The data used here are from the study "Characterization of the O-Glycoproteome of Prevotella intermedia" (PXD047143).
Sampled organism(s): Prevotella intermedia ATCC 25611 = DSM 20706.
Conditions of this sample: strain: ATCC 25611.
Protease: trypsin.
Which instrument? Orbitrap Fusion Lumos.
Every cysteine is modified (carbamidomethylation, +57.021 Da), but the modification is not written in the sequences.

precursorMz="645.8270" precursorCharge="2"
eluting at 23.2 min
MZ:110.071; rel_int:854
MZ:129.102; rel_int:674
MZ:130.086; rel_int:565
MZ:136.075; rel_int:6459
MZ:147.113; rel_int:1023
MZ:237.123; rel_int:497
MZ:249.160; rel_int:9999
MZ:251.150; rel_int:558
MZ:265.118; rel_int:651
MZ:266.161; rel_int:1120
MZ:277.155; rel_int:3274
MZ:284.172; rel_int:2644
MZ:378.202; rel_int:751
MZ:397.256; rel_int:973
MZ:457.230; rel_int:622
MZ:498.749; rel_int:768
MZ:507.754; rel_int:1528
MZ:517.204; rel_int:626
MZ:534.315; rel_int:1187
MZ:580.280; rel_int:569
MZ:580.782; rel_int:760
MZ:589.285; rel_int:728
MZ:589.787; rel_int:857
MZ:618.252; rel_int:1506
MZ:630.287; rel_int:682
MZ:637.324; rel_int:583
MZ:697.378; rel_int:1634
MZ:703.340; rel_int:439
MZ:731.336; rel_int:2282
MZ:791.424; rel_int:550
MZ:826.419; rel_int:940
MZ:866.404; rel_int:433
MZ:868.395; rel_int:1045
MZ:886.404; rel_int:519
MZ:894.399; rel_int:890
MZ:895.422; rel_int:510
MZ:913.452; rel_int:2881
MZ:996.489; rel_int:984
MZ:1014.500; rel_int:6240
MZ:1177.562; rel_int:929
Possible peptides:
1. LYTSEYHIHK | 0.99
Precursor error: -0.8 ppm
Bonds covered: 9 of 9
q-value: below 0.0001
Observed mass: 1289.639 Da
Order not fixed by the main ion series: none
Identified fragments: y1 +K 147.113; y2 +H 284.172; y3 +I 397.256; y4 +H 534.315; y5 +Y 697.378; y6 +E 826.419; y7 +S 913.452; y7++ 457.230; y8 +T 1014.500; y8++ 507.754; y9 +Y 1177.562; y9++ 589.285; b2 +LY 277.155; b3 +T 378.202; b7 894.399; y1-H2O 129.102; y1-NH3 130.086; y2-H2O 266.161; y8-H2O 996.489; y8-H2O++ 498.749; y9-H2O++ 580.280; a2 249.160; a7 866.404; int YT-CO 237.123; int HI 251.150; int YT 265.118; int SEYH 517.204; imm H 110.071; imm Y 136.075; y9-H2O++ 13C 580.782; y9++ 13C 589.787